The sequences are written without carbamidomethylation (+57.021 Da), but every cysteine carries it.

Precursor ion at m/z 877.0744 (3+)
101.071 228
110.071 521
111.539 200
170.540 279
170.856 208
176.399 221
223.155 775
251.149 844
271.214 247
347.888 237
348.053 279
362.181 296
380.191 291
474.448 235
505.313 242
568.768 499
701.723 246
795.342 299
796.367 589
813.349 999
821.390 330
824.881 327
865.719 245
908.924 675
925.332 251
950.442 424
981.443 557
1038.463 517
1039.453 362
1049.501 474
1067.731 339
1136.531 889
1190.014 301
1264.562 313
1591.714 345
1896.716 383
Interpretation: HIEMSNTPAGPETQSVESDDTQKK - 0.90
Calculated monoisotopic mass: 2628.1973 Da; Intensity explained: 73%; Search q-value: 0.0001; Residues the ladder does not order: H1-I2, M4-T7, P8-A9, P11-E12, T13-Q14, S18-K24
Marked peaks:
821.39,y7
950.44,y8 +E
1049.50,y9 +V
1136.53,y10 +S
568.77,y10++
1591.71,y14
796.37,y14++
824.88,y15++ +G
908.92,y17++ +PA
1190.01,y22++
251.15,b2 +HI
380.19,b3 +E
813.35,b7
981.44,b9 +PA
1038.46,b10 +G
1264.56,b12 +PE
362.18,b3-H2O
795.34,b7-H2O
223.16,a2
101.07,immonium Q
110.07,immonium H

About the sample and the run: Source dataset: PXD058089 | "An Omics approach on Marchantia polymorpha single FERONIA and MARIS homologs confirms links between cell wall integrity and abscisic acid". The sample material stems from Marchantia polymorpha. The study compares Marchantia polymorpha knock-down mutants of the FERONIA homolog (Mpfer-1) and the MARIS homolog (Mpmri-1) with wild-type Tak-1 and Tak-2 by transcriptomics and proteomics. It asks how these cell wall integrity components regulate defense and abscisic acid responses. Experimental condition: run type: fraction series; material: thallus with rhizoids; pooled conditions: Tak-1, Tak-2, Mpfer-1, Mpmri-1; extract: strong cation exchange fractionation; fraction: SCX fraction 7. Protein cleavage by trypsin. Fragmentation: HCD; instrument: Q Exactive Plus.